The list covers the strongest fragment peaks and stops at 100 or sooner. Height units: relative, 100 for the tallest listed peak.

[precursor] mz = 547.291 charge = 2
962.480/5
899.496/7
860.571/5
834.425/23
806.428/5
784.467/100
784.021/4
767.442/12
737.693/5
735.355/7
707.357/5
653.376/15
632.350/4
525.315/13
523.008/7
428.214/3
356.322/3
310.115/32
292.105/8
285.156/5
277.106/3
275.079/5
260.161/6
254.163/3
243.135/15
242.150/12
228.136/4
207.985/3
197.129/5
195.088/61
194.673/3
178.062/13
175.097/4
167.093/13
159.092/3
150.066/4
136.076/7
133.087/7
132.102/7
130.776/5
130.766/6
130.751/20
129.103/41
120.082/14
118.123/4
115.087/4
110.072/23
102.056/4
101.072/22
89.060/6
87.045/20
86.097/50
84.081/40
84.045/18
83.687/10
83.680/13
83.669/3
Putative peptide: GHDPRTAVQL (99%)
Elemental formula: C46H76N16O15; Theoretical neutral mass: 1092.5676 Da; Organism: Homo sapiens; Neutral mass: 1092.567 Da; Stretches of unproven order: G1-H2, P4-A7
Fragment matches:
y7: 784.467
b2: 195.088
immonium L/I: 86.097
b3: 310.115
immonium H: 110.072
b8: 834.425
immonium Q: 101.072
immonium Q-NH3: 84.045
y2-NH3: 243.135
int(PRTAVQ): 653.376
a2: 167.093
int(PRTAV): 525.315
y7-NH3: 767.442
y2-H2O: 242.150
b3-H2O: 292.105
y1: 132.102
b7: 735.355
y8: 899.496
y2: 260.161
a8: 806.428
a7: 707.357
b9: 962.480
int(VQ): 228.136
int(PR): 254.163

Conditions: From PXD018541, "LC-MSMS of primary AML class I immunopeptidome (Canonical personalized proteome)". The material is from Homo sapiens. The sample: material: leukemic blasts; clinical group: acute myeloid leukemia; extract: MHC class I peptides. Peptides analyzed as is, no protease digest. Recorded on Q Exactive HF.